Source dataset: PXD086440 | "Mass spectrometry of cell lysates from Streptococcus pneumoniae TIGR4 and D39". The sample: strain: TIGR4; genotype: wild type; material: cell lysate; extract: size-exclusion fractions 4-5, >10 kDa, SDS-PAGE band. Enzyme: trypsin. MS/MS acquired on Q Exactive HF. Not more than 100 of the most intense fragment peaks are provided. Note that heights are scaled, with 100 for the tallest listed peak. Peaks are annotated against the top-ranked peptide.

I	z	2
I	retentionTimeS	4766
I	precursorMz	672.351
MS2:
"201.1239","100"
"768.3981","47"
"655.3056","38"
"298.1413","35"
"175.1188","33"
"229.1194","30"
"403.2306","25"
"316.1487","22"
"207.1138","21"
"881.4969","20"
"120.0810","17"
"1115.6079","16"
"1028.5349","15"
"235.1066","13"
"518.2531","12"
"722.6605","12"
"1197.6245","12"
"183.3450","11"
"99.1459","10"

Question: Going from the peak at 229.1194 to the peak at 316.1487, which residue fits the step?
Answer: That is a gap of 87.0293, so it matches serine (S) (residue mass 87.0320).

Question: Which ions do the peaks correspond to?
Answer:
- 175.1188: y1 +R
- 403.2306: y3 +LD
- 518.2531: y4 +D
- 655.3056: y5 +H
- 768.3981: y6 +I
- 881.4969: y7 +I
- 1028.5349: y8 +F
- 229.1194: b2 +DI
- 316.1487: b3 +S
- 298.1413: b3-H2O
- 201.1239: a2
- 207.1138: int(SF-CO)
- 235.1066: int(SF)
- 120.0810: imm F

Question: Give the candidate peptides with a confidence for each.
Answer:
* DISFIIHDLDR (firm)

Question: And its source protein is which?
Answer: ABC transporter, ATP-binding protein (SPD_1385, A0A0H2ZP78, Streptococcus pneumoniae), residues 21 to 31.